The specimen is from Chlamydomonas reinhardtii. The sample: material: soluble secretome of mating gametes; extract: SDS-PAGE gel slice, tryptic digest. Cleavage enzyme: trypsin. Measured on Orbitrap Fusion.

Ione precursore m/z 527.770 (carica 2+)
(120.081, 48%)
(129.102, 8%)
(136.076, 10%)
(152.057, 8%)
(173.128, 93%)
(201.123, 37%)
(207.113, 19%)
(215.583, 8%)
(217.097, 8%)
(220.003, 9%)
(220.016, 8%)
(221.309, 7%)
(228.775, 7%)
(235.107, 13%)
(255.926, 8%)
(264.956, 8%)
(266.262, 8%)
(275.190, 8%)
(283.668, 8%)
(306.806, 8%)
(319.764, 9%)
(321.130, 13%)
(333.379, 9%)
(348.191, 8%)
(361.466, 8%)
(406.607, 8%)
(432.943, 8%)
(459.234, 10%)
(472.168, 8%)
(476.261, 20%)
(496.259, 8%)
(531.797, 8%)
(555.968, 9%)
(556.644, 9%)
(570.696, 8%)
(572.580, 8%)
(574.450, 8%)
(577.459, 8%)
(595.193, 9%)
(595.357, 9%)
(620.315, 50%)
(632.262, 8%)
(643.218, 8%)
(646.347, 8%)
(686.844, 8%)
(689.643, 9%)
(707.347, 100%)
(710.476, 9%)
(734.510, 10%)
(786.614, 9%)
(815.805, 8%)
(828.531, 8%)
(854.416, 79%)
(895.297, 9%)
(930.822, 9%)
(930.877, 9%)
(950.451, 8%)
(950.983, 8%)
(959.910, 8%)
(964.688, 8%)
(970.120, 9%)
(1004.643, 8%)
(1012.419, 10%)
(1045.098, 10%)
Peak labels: [(476.26, "y4+"), (620.32, "y6+"), (707.35, "y7+"), (854.42, "y8+"), (201.12, "b2+"), (348.19, "b3+"), (459.23, "y4-NH3+"), (173.13, "a2+"), (207.11, "int(FS-CO)"), (217.10, "int(FS-H2O)"), (235.11, "int(FS)"), (120.08, "Imm-F")]
Match: SLFSGSPGFR [highly likely, 90%]
Calculated mass: 1053.5243 Da | Backbone bonds with an ion: 4 of 9 | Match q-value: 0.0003 | Order taken from the database: S1-L2, G5-S6, P7-R10